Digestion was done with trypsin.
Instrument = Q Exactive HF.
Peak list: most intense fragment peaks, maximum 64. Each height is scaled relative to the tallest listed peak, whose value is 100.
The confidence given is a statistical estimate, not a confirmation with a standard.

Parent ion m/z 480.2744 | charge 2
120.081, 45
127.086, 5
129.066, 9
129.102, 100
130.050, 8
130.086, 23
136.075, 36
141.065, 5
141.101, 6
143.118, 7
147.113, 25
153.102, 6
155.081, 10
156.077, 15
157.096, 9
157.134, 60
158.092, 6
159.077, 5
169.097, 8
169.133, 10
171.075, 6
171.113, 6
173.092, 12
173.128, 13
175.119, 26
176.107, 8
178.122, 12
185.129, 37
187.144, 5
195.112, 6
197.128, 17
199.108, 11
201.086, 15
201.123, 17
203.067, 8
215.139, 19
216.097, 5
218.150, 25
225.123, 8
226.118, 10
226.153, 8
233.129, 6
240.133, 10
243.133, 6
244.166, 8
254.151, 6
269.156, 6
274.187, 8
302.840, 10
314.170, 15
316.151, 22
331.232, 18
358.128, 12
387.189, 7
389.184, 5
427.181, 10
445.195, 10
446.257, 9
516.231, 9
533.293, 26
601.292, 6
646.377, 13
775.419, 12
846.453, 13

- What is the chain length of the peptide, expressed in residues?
  Number of residues: 9.

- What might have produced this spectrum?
  LAEISDLAK
Match confidence: confident, 99%
Close rivals: none in contention

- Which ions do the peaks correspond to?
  {"y1+": 147.113, "y2+": 218.150, "y3+": 331.232, "y4+": 446.257, "y5+": 533.293, "y6+": 646.377, "y7+": 775.419, "y8+": 846.453, "b2+": 185.129, "b3+": 314.170, "y1-H2O+": 129.102, "y1-NH3+": 130.086, "y2-NH3+": 201.123, "a2+": 157.134, "int. ISD": 316.151, "int. SDLA": 387.189, "int. EISD": 445.195}

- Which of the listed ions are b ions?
  b2 and b3.